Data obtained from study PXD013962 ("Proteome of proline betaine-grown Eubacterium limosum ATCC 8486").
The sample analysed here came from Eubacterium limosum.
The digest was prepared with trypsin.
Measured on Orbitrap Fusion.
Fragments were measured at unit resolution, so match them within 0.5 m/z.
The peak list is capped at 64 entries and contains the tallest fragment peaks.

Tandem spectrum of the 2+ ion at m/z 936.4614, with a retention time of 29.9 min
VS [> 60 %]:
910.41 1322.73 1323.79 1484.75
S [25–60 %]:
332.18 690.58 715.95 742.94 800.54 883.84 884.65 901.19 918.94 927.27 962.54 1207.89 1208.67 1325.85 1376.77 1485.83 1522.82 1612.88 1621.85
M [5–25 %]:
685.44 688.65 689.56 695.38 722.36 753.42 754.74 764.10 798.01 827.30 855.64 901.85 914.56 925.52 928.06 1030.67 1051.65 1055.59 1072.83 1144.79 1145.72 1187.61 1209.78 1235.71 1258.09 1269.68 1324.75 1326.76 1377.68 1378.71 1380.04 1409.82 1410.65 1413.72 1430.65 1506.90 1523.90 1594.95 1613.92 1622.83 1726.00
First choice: HLVISSYGNTDYFDIK
Certainty: 99%
Next best: none close
PTMs: none
Theoretical neutral mass: 1870.9101 Da
Error: -1.0 ppm
Intensity explained: 30%
Backbone bonds with an ion: 8 of 15
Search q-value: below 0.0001
Observed mass: 1870.908 Da
What each peak is: 685.44: y5; 800.54: y6 or b7; 1055.59: y9-17 or b10-17; 1187.61: b11; 1235.71: y10; 1322.73: y11; 1323.79: y11 isotope; 1409.82: y12; 1410.65: y12 isotope; 1522.82: y13; 1523.90: y13 isotope; 1612.88: b14; 1613.92: b14 isotope; 1621.85: y14; 1622.83: y14 isotope; 1726.00: b15